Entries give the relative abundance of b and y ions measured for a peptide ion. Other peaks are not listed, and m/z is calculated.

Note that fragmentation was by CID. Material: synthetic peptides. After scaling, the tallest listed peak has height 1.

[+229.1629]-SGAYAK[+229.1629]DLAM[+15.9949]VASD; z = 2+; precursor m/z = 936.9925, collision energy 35
[317.2022,0.02][b1] [374.2237,0.02][b2] [445.2608,0.06][b3] [576.3267,0.85][b7^2+] [608.3242,0.07][b4]
[609.2549,0.02][y6] [633.3340,0.22][y10^2+] [668.3873,0.51][b9^2+] [679.3613,0.06][b5] [722.3389,0.03][y7]
[741.9050,0.74][b10^2+] [750.3843,0.03][y12^2+] [778.8950,0.01][y13^2+] [791.4392,0.75][b11^2+] [826.9578,1.00][b12^2+]
[870.4738,0.37][b13^2+] [1036.6191,0.07][b6] [1151.6461,0.32][b7] [1194.6238,0.04][y9] [1264.7301,0.08][b8]
[1265.6609,0.06][y10] [1335.7672,0.10][b9] [1428.7242,0.03][y11] [1556.7827,0.02][y13] [1652.9082,0.03][b12]

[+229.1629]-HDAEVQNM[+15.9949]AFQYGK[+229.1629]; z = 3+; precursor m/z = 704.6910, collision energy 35
[376.2757,0.25][y1] [433.2972,0.69][y2] [512.2565,0.12][b7^2+] [553.2932,0.06][b3] [585.7742,0.56][b8^2+]
[596.3605,0.69][y3] [602.3051,0.12][y8^2+] [621.2927,0.75][b9^2+] [666.3344,0.12][y9^2+] [682.3358,0.31][b4]
[694.8270,0.38][b10^2+] [724.4191,0.38][y4] [758.8563,0.94][b11^2+] [781.4042,0.12][b5] [840.3879,1.00][b12^2+]
[868.8986,0.12][b13^2+] [871.4875,0.25][y5] [909.4628,0.19][b6] [942.5247,0.12][y6]

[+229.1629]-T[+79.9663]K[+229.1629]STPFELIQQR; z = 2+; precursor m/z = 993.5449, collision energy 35
[303.1775,0.02][y2] [411.1842,0.06][b1] [431.2361,0.10][y3] [544.3202,0.12][y4] [600.8251,0.03][b6^2+]
[657.4042,0.39][y5] [721.8885,0.07][b8^2+] [768.4421,0.08][b2] [786.4468,0.10][y6] [788.4564,1.00][y11^2+]
[842.4598,0.03][b10^2+] [855.4741,0.06][b3] [933.5153,0.08][y7] [956.5218,0.05][b4] [1030.5680,0.73][y8]
[1131.6157,0.31][y9] [1200.6429,0.12][b6] [1218.6477,0.18][y10] [1329.6855,0.10][b7] [1442.7697,0.04][b8]
[1555.8538,0.08][b9] [1575.9056,0.34][y11] [1683.9124,0.04][b10] [1811.9708,0.03][b11]

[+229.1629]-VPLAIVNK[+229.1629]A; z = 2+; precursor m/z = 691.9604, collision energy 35
[329.2386,0.40][b1] [447.3128,0.07][y2] [527.8447,0.05][y8^2+] [539.3754,0.03][b3] [561.3558,0.09][y3]
[610.4125,0.06][b4] [647.4366,0.09][b8^2+] [660.4242,0.13][y4] [723.4966,0.05][b5] [773.5082,0.08][y5]
[822.5651,0.04][b6] [844.5453,0.06][y6] [936.6080,0.02][b7] [957.6295,0.02][y7] [1054.6823,1.00][y8]

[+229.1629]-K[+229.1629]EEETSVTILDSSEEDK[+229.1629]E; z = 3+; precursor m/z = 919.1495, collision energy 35
[358.7390,0.01][b2^2+] [423.2603,0.04][b3^2+] [487.7816,0.04][b4^2+] [505.3183,0.20][y2] [538.3054,0.04][b5^2+]
[581.8214,0.18][b6^2+] [587.4281,0.04][b1] [620.3453,0.12][y3] [631.3557,0.31][b7^2+] [640.8064,0.04][y9^2+]
[681.8795,0.63][b8^2+] [697.3484,0.03][y10^2+] [716.4707,0.06][b2] [738.4215,0.44][b9^2+] [747.8723,0.01][y11^2+]
[749.3879,0.20][y4] [794.9636,0.53][b10^2+] [797.4065,0.03][y12^2+] [840.9225,0.02][y13^2+] [845.5133,0.21][b3]
[852.4770,1.00][b11^2+] [878.4305,0.19][y5] [891.4464,0.02][y14^2+] [895.9930,0.31][b12^2+] [939.5090,0.06][b13^2+]
[965.4625,0.18][y6] [974.5559,0.02][b4] [1004.0303,0.23][b14^2+] [1020.4890,0.02][y16^2+] [1052.4945,0.39][y7]
[1068.5516,0.18][b15^2+] [1075.6035,0.02][b5] [1126.0651,0.31][b16^2+] [1162.6356,0.02][b6] [1167.5215,0.46][y8]
[1261.7040,0.07][b7] [1280.6055,0.32][y9] [1362.7517,0.04][b8] [1393.6896,0.05][y10] [1475.8357,0.03][b9]
[1494.7373,0.08][y11] [1588.9198,0.01][b10] [1680.8376,0.03][y13]

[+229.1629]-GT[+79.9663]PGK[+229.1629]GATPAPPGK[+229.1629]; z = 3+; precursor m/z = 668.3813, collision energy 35
[314.2050,0.04][y4^2+] [433.2972,0.01][y2] [468.2057,0.13][b2] [490.2726,0.03][b5^2+] [512.8030,0.01][y9^2+]
[518.7833,0.01][b6^2+] [530.3500,0.03][y3] [554.3018,0.03][b7^2+] [604.8257,0.02][b8^2+] [627.4027,0.15][y4]
[688.8706,0.07][b10^2+] [691.4320,0.01][y10^2+] [698.4398,0.01][y5] [768.4691,1.00][y12^2+] [795.4926,0.10][y6]
[896.5403,0.02][y7] [1024.5989,0.01][y9]